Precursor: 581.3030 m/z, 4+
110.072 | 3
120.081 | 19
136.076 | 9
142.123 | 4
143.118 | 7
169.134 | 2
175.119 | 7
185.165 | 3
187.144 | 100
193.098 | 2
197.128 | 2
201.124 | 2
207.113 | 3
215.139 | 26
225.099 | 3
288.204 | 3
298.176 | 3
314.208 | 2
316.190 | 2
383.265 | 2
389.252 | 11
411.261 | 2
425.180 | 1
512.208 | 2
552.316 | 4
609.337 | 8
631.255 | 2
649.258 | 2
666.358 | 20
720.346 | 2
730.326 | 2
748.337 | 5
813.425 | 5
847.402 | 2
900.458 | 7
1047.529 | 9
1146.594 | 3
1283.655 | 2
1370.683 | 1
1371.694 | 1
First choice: TLTLVTADHSHVFSFGGYTLR - very high
Chemical formula: C106H160N28O31 | Precursor mass error: +1.1 ppm | Share of listed intensity explained: 87% | Cleavages seen: 15 of 20 | Source protein: Intestinal-type alkaline phosphatase (ALPI, P09923) | Protein positions: 369-389 | Precursor neutral mass: 2321.183 Da
Peaks accounted for:
110.072 | 3 = Imm-H
120.081 | 19 = Imm-F
136.076 | 9 = Imm-Y
142.123 | 4 = unassigned
143.118 | 7 = unassigned
169.134 | 2 = unassigned
175.119 | 7 = y1+
185.165 | 3 = unassigned
187.144 | 100 = a2+
193.098 | 2 = unassigned
197.128 | 2 = b2-H2O+
201.124 | 2 = internal VT
207.113 | 3 = unassigned
215.139 | 26 = b2+
225.099 | 3 = internal HS
288.204 | 3 = y2+
298.176 | 3 = b3-H2O+
314.208 | 2 = internal TLV
316.190 | 2 = b3+
383.265 | 2 = unassigned
389.252 | 11 = y3+
411.261 | 2 = b4-H2O+
425.180 | 1 = internal TADH
512.208 | 2 = unassigned
552.316 | 4 = y4+
609.337 | 8 = y5+
631.255 | 2 = unassigned
649.258 | 2 = unassigned
666.358 | 20 = y6+
720.346 | 2 = unassigned
730.326 | 2 = unassigned
748.337 | 5 = unassigned
813.425 | 5 = y7+
847.402 | 2 = y15++
900.458 | 7 = y8+
1047.529 | 9 = y9+
1146.594 | 3 = y10+
1283.655 | 2 = y11+
1370.683 | 1 = y12+
1371.694 | 1 = y12+ iso1

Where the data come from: The sample was sourced from Homo sapiens. Fragmentation by HCD.